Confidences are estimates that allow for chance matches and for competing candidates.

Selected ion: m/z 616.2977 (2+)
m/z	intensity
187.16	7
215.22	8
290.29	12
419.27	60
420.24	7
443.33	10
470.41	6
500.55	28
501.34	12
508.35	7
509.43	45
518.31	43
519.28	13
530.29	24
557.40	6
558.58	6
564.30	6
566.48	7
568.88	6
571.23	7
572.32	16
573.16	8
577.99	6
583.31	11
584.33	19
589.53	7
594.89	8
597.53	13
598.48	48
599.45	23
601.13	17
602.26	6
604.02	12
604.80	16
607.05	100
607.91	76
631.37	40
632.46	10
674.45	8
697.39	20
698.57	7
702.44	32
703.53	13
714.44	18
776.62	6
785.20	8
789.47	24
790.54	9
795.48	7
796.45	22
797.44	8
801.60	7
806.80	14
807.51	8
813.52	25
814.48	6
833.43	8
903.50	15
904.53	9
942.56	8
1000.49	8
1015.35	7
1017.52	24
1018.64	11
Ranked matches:
1) DVNNSALVEDR (99%)
Mods: none | Chemical formula: C49H82N16O21 | Monoisotopic mass: 1230.5840 Da | Precursor error: -2.6 ppm | Explained intensity: 62% | Bond coverage: 8 of 10 | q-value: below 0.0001 | Residues whose order the peaks leave open: D1-V2, D10-R11
Matched peaks:
ion	m/z
a2+	187.16
b2+	215.22
y2+	290.29
y3+	419.27
y3+ M+1	420.24
b4+	443.33
y9++	509.43
y4+	518.31
y4+ M+1	519.28
b5+	530.29
b6-H2O+	583.31
b6-NH3+	584.33
prec-H2O++	607.05
y5+	631.37
y5+ M+1	632.46
b7-NH3+	697.39
b7-NH3+ M+1	698.57
y6+	702.44
y6+ M+1	703.53
b7+	714.44
y7+	789.47
y7+ M+1	790.54
b8-H2O+	795.48
b8-NH3+	796.45
b8-NH3+ M+1	797.44
b8+	813.52
b8+ M+1	814.48
y8+	903.50
y8+ M+1	904.53
b9+	942.56
y9-NH3+	1000.49
y9+	1017.52
y9+ M+1	1018.64

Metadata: Species listed for the study: Bathymodiolus thermophilus and Bathymodiolus azoricus. Recorded for this sample: material: gill tissue. The protease used was trypsin. Fragment tolerance: 0.5 m/z.